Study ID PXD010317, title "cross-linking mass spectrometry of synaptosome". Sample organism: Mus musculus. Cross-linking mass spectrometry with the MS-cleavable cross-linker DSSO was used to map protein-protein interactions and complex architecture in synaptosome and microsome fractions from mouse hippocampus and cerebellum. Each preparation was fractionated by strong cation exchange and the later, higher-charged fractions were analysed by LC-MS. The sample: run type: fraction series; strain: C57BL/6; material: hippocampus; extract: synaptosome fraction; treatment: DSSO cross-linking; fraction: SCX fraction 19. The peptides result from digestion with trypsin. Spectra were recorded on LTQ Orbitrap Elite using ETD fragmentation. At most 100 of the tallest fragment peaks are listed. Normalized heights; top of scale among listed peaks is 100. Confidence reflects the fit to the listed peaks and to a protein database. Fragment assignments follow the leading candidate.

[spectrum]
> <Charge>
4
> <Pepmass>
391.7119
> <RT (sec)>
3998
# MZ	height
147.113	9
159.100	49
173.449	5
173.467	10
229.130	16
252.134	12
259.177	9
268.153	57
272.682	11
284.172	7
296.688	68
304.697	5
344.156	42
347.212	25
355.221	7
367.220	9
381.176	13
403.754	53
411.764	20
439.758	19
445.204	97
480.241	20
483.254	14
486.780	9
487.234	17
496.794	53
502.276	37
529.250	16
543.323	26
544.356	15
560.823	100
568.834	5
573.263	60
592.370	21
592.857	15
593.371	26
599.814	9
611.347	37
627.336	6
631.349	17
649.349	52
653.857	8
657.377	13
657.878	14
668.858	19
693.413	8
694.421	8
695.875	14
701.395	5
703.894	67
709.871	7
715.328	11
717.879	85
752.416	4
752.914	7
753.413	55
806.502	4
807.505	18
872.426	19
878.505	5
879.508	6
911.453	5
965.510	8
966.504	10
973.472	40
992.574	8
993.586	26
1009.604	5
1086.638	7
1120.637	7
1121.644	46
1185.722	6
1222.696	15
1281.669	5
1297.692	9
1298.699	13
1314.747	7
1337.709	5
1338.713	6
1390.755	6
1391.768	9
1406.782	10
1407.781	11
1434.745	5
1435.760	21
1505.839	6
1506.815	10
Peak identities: 147.113 y1 +K, 284.172 y2 +H, 268.153 z2 +HK, 367.220 z3 +V, 592.370 z5 +KP, 296.688 z5²⁺, 693.413 z6 +T, 347.212 z6²⁺, 806.502 z7 +I, 403.754 z7²⁺, 992.574 z8 +W, 496.794 z8²⁺, 1120.637 z9 +Q, 560.823 z9²⁺, 611.347 z10²⁺ +T, 668.858 z11²⁺ +D, 229.130 c2 +NP, 344.156 c3 +D, 445.204 c4 +T, 573.263 c5 +Q, 872.426 c7 +WI, 973.472 c8 +T, 599.814 c10²⁺ +KP, 1297.692 c11 +V, 649.349 c11²⁺, 1434.745 c12 +H, 717.879 c12²⁺, 694.421 z6+H, 807.505 z7+H, 993.586 z8+H, 1121.644 z9+H, 1222.696 z10+H, 1298.699 c11+i
Assignment: NPDTQWITKPVHK
ID confidence: 0.99
PTMs: none | Calculated mass: 1562.8205 Da | Precursor mass error: -1.3 ppm | Intensity explained: 59% | Bonds covered: 10 of 12 | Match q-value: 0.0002 | Protein: Large ribosomal subunit protein eL15 (Rpl15, Q9CZM2) | Location: 145-157 | Species: Mus musculus